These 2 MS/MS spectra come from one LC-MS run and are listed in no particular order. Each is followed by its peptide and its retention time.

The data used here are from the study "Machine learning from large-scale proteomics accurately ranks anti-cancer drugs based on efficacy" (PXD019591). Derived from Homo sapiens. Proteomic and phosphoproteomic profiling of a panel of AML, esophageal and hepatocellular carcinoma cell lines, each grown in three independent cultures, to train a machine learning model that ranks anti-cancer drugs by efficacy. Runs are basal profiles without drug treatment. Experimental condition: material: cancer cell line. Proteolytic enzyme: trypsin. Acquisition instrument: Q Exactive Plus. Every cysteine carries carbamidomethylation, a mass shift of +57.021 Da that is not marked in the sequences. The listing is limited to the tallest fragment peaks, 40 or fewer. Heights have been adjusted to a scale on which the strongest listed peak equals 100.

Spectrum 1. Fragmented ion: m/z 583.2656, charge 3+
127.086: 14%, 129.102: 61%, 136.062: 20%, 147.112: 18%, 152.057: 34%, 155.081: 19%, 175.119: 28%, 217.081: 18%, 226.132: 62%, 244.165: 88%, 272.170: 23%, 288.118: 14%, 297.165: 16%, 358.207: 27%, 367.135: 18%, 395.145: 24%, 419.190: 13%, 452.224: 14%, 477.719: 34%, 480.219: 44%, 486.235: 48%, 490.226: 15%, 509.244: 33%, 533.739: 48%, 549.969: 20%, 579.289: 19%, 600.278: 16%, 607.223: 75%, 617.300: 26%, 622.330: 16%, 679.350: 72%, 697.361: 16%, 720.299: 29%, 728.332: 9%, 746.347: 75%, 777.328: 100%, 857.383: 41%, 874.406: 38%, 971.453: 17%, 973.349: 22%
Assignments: y1 147.11; y2 244.17; y3 358.21; y5 617.30; y6 746.35; y7 874.41; y8 971.45; y8²⁺ 486.24; b3 395.15; b5 607.22; b6 720.30; b7 777.33; y1-H2O 129.10; y5-NH3 600.28; y6-H2O 728.33; y7-NH3 857.38; y8-NH3²⁺ 477.72; b3-H3PO4 297.17; b5-H3PO4 509.24; b6-H3PO4 622.33; b7-H3PO4 679.35; internal GP-CO 127.09; internal GP 155.08
Possible sequences: {"ARS(ph)PDLGPQEQMNPK": "confident"}
tR = 34.3 min

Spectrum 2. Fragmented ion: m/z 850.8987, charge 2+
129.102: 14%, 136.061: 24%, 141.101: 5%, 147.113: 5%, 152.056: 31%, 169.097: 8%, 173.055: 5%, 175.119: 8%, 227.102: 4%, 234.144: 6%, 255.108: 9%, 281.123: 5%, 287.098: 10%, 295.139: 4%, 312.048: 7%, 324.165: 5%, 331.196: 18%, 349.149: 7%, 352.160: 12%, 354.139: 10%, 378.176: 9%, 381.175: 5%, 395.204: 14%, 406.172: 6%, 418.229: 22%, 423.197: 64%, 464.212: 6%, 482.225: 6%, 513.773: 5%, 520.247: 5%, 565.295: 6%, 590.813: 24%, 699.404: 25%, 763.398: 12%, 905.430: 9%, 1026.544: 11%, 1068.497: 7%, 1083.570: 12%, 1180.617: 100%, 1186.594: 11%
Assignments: y1 147.11; y2 234.14; y3 331.20; y4 418.23; y7 699.40; y10 1026.54; y10²⁺ 513.77; y11 1083.57; y12 1180.62; y12²⁺ 590.81; y1-H2O 129.10; b4-H3PO4 255.11; b5-H3PO4 352.16; b6-H3PO4 423.20; b7-H3PO4 520.25; internal PA-CO 141.10; internal PA 169.10; internal PE 227.10; internal PGPE 381.18; internal PGPET 482.23
Possible sequences: {"AGGS(ph)PAPGPETPAISPSK": "confident"}
tR = 39.9 min